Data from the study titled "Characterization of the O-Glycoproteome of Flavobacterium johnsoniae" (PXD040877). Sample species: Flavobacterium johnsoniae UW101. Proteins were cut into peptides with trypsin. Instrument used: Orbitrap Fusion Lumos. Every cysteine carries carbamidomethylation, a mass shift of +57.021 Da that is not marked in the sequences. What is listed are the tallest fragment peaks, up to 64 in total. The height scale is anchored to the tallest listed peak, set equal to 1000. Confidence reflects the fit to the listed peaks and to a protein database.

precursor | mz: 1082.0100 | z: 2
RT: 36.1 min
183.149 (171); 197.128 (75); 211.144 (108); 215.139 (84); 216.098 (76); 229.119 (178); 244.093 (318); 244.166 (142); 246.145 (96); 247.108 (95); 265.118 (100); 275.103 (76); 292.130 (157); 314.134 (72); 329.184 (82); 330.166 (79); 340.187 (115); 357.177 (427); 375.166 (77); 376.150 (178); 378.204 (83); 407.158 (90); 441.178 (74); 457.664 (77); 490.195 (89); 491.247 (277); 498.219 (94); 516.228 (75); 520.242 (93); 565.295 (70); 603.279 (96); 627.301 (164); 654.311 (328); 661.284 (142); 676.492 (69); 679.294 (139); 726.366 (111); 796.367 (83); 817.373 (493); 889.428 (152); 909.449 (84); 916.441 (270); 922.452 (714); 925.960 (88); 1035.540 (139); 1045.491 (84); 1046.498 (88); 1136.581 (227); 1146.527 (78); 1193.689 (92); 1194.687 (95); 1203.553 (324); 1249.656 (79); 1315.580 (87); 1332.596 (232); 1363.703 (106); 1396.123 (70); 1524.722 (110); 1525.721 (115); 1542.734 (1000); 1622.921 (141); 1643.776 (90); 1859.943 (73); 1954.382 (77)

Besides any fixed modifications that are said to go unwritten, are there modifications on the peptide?
No.

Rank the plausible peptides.
LDQYTPIEGTEVYYNTEK, probability 0.99

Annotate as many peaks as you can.
m/z 1542.734: y13
m/z 817.373: y6
m/z 357.177: b3
m/z 654.311: y5
m/z 1203.553: y10
m/z 244.093: internal DQ
m/z 491.247: y4
m/z 916.441: y7
m/z 1332.596: y11
m/z 229.119: b2
m/z 183.149: internal PI-CO
m/z 627.301: internal PIEGTE
m/z 292.130: internal QY
m/z 340.187: internal PIE
m/z 1525.721: y13-NH3
m/z 1524.722: y13-H2O
m/z 211.144: internal PI
m/z 265.118: internal YT
m/z 603.279: b5-H2O
m/z 247.108: internal YT-H2O
m/z 520.242: b4
m/z 1643.776: y14
m/z 407.158: internal DQY
m/z 1046.498: y8 isotope
m/z 1315.580: y11-NH3
m/z 1045.491: y8
m/z 329.184: a3
m/z 330.166: internal TEV
m/z 1146.527: y9
m/z 216.098: internal NT
m/z 441.178: internal YYN

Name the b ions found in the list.
b2, b3 and b4.

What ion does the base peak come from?
The identity of the m/z 1542.734 peak is y13: the last 13 residues (PIEGTEVYYNTEK), charge 1+.